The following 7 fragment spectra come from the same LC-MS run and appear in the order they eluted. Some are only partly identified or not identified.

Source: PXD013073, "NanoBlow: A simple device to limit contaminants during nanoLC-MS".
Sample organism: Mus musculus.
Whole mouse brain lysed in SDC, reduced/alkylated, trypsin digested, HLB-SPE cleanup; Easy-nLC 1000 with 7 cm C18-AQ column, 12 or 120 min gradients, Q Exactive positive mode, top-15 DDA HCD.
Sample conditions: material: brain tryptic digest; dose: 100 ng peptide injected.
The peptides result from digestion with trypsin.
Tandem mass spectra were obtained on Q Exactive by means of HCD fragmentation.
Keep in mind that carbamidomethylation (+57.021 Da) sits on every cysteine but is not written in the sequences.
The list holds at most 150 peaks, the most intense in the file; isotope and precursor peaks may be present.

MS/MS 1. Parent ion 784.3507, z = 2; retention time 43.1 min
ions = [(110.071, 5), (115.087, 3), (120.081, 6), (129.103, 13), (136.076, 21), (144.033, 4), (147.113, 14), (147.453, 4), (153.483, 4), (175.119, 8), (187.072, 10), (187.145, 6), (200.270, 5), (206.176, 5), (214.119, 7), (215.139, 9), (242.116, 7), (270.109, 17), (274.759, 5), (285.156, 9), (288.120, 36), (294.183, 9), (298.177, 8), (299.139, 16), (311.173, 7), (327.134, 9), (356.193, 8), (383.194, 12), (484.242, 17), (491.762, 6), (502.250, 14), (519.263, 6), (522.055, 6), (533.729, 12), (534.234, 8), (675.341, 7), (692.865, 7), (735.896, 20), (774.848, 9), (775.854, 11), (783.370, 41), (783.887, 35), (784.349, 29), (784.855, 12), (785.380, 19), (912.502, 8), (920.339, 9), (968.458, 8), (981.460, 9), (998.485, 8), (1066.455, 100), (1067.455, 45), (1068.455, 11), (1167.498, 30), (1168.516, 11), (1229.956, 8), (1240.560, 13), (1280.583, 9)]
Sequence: ADTLTPEECQ[Deamidated]QFK (50%); else ADTLTPEECQQ[Deamidated]FK (45%)
The peaks do not settle the modification site.
Neutral mass: 1566.687 Da
Fragment annotation (top candidate):
immonium F: 120.08
y(1)-H2O+: 129.10
y(1)+: 147.11
b(2)+: 187.07
int TL-CO: 187.15
int TL: 215.14
b(3)-H2O+: 270.11
b(3)+: 288.12
y(2)+: 294.18
b(4)-H2O+: 383.19
b(5)-H2O+: 484.24
b(5)+: 502.25
y(8)++: 533.73
y(8)++ iso1: 534.23
parent++: 784.35
parent++ iso1: 784.86
y(8)+: 1066.46
y(8)+ iso1: 1067.46
y(8)+ iso2: 1068.46
y(9)+: 1167.50
y(10)+: 1280.58

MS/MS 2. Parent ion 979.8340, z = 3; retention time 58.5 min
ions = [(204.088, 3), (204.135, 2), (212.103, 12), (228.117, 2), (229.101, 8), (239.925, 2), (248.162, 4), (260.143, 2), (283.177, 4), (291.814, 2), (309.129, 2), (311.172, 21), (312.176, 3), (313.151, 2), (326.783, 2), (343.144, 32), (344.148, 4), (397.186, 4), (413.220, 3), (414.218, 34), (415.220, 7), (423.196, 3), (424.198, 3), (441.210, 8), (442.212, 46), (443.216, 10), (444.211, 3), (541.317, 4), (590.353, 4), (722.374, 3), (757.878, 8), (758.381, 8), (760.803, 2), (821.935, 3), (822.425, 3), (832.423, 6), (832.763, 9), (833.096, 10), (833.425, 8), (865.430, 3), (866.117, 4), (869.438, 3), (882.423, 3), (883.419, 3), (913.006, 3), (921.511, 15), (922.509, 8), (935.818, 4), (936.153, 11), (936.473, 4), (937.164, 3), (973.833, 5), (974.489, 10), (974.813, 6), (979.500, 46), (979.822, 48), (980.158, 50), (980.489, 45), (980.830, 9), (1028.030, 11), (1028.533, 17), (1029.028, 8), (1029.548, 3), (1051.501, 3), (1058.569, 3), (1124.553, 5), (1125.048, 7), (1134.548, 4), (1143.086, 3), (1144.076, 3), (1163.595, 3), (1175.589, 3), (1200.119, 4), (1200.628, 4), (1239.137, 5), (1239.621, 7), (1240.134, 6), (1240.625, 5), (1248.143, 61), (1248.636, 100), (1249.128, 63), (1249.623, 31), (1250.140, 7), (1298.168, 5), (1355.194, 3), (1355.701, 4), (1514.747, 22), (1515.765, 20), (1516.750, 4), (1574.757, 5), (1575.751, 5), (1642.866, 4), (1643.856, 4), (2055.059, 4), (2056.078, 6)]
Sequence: MPNVPNTQPAIMKPTEEHPAYTQITK picked at isotope +1 (90%)
Neutral mass: 2936.480 Da (M+1 peak)
Fragment annotation:
int PN: 212.10
b(2)+: 229.10
y(2)+: 248.16
int MK: 260.14
int PNV: 311.17
int PNV iso1: 312.18
int PNT: 313.15
b(3)+: 343.14
b(3)+ iso1: 344.15
int PAIM: 413.22
a(4)+: 414.22
a(4)+ iso1: 415.22
b(4)-H2O+: 424.20
int PNTQ: 441.21
b(4)+: 442.21
b(4)+ iso1: 443.22
int PAIMK: 541.32
y(5)+: 590.35
y(13)++: 757.88
y(13)++ iso1: 758.38
y(14)++: 821.94
b(8)+: 882.42
b(8)+ iso1: 883.42
y(8)+: 921.51
y(8)+ iso1: 922.51
y(25)+++: 935.82
y(25)+++ iso1: 936.15
parent-NH3+++: 973.83
parent+++: 979.50
y(18)++: 1028.03
y(18)++ iso1: 1028.53
y(18)++ iso2: 1029.03
y(9)+: 1058.57
b(11)+: 1163.60
y(22)-H2O++: 1239.14
y(22)-NH3++: 1239.62
y(22)-NH3++ iso1: 1240.13
y(22)-NH3++ iso2: 1240.63
y(22)++: 1248.14
y(22)++ iso1: 1248.64
y(22)++ iso2: 1249.13
y(22)++ iso3: 1249.62
y(13)+: 1514.75
y(14)+: 1642.87
y(14)+ iso1: 1643.86
y(18)+: 2055.06
y(18)+ iso1: 2056.08

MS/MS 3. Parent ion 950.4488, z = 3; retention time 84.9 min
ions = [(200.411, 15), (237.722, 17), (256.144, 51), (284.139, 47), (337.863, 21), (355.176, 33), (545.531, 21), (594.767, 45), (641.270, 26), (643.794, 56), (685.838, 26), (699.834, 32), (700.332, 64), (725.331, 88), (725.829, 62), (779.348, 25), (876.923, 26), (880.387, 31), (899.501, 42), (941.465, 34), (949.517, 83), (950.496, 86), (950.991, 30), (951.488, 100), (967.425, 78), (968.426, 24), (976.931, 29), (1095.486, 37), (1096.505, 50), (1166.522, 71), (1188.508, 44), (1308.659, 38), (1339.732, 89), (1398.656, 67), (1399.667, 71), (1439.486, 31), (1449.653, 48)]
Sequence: no confident match
Neutral mass: 2848.325 Da

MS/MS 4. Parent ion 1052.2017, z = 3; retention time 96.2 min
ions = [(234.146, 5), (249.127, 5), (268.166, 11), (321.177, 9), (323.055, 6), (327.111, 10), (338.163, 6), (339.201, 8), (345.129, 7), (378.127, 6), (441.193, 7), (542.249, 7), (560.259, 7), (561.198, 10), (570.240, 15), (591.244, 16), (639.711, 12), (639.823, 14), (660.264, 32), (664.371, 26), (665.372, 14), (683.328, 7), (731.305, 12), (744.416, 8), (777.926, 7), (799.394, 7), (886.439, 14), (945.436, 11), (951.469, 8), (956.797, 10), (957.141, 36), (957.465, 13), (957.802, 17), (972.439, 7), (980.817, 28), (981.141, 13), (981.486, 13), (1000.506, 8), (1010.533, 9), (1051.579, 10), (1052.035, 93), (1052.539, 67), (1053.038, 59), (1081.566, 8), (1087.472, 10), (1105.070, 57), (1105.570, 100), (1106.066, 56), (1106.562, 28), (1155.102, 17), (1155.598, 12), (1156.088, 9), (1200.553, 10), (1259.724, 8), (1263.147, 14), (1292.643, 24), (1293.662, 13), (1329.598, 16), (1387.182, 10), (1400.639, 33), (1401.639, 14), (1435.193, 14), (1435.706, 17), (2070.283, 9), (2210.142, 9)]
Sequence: LTAPSCSEVPLQ[Deamidated]GYQQALEASMKPFVSSK (30%); else LTAPSCSEVPLQGYQ[Deamidated]QALEASMKPFVSSK (30%); else LTAPSCSEVPLQGYQQ[Deamidated]ALEASMKPFVSSK (25%)
The peaks do not settle the modification site.
Neutral mass: 3153.583 Da
Fragment annotation (top candidate):
y(2)+: 234.15
b(3)-H2O+: 268.17
y(3)+: 321.18
int PSCSE: 561.20
int PSCSEV: 660.26
y(6)+: 664.37
y(6)+ iso1: 665.37
b(9)+: 945.44
y(26)+++: 957.14
y(27)+++: 980.82
y(18)++: 1000.51
y(9)+: 1010.53
y(10)+: 1081.57
y(20)++: 1105.57
y(20)++ iso1: 1106.07
y(20)++ iso2: 1106.56
y(21)++: 1155.10
y(21)++ iso1: 1155.60
y(23)++: 1263.15
y(26)++: 1435.19
y(26)++ iso1: 1435.71
y(20)+: 2210.14

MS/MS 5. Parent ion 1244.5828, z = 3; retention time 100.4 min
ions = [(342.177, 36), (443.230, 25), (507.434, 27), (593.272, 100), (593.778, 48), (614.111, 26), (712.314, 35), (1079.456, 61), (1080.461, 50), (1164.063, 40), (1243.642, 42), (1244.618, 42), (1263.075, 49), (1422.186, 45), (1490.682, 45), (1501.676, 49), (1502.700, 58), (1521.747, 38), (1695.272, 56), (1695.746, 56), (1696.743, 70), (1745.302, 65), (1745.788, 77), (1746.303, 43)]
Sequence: NQVCNLCGFNPTPHLTEIQEWLCLNCQTQR picked at isotope +1 (45%); else NQVCNLCGFNPTPHLTEIQ[Deamidated]EWLCLNCQTQR (5%)
Deamidation and a 13C precursor both add about 1 Da.
Neutral mass: 3730.727 Da (M+1 peak)
Fragment annotation (top candidate):
b(3)+: 342.18
b(6)-NH3+: 712.31
y(8)+: 1079.46
y(8)+ iso1: 1080.46
y(24)++: 1501.68
y(27)++: 1695.27

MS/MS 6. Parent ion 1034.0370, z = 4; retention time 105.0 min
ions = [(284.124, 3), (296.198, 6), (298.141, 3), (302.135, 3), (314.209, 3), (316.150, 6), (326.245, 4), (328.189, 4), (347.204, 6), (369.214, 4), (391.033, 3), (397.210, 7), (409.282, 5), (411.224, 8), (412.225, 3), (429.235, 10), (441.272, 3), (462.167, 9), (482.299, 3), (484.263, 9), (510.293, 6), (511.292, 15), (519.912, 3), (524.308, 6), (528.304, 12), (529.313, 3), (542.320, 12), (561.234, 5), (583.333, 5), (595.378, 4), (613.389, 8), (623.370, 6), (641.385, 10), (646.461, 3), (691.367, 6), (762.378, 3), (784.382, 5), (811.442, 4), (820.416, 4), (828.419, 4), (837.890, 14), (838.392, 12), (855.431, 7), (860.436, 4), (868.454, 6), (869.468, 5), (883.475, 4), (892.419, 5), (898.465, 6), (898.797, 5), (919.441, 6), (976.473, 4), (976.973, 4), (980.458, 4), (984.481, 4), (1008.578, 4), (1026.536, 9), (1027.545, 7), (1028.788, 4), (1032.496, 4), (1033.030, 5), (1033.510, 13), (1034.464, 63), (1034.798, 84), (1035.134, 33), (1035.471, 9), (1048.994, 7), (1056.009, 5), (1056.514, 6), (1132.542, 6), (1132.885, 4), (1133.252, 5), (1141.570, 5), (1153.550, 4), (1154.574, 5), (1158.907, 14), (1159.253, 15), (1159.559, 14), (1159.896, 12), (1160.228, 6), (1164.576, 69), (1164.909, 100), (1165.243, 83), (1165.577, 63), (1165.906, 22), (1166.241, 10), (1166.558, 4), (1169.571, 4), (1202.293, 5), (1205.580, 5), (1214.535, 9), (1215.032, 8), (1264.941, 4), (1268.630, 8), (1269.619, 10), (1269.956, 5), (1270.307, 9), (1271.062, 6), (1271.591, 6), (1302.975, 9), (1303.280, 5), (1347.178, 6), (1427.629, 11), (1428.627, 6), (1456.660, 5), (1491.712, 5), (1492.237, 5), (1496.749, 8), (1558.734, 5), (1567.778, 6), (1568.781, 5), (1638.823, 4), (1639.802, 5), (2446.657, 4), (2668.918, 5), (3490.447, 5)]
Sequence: LLVDSLPPSTKPFQEAQSELN[Deamidated]QAAADLNQSAGEVVHATR (35%); else LLVDSLPPSTKPFQEAQ[Deamidated]SELNQAAADLNQSAGEVVHATR (25%); else LLVDSLPPSTKPFQEAQSELNQ[Deamidated]AAADLNQSAGEVVHATR (15%); else LLVDSLPPSTKPFQEAQSELNQAAADLNQSAGEVVHATR picked at isotope +1 (10%)
Neutral mass: 4132.119 Da
Fragment annotation (top candidate):
int VDS-H2O: 284.12
int DSL-H2O: 298.14
int VDS: 302.14
int DSL: 316.15
b(3)+: 326.25
int LVD: 328.19
y(3)+: 347.20
b(4)+: 441.27
y(4)+: 484.26
b(5)-H2O+: 510.29
int PPSTK: 511.29
b(5)+: 528.30
y(5)+: 583.33
a(6)+: 613.39
b(6)-H2O+: 623.37
b(6)+: 641.39
y(13)++: 691.37
y(15)++: 784.38
y(7)+: 811.44
y(17)++: 855.43
y(8)+: 868.45
y(10)+: 1026.54
y(10)+ iso1: 1027.55
y(32)+++: 1132.54
y(32)+++ iso1: 1132.89
y(22)++: 1141.57
y(11)+: 1154.57
y(23)++: 1205.58
y(12)+: 1268.63
y(37)+++: 1302.98
y(28)++: 1491.71
y(14)+: 1496.75
y(15)+: 1567.78
y(15)+ iso1: 1568.78
y(16)+: 1638.82

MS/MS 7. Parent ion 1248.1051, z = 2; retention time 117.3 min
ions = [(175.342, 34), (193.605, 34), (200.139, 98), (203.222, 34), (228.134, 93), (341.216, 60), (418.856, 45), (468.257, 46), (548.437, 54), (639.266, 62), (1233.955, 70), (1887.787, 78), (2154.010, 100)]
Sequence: none found
Neutral mass: 2494.196 Da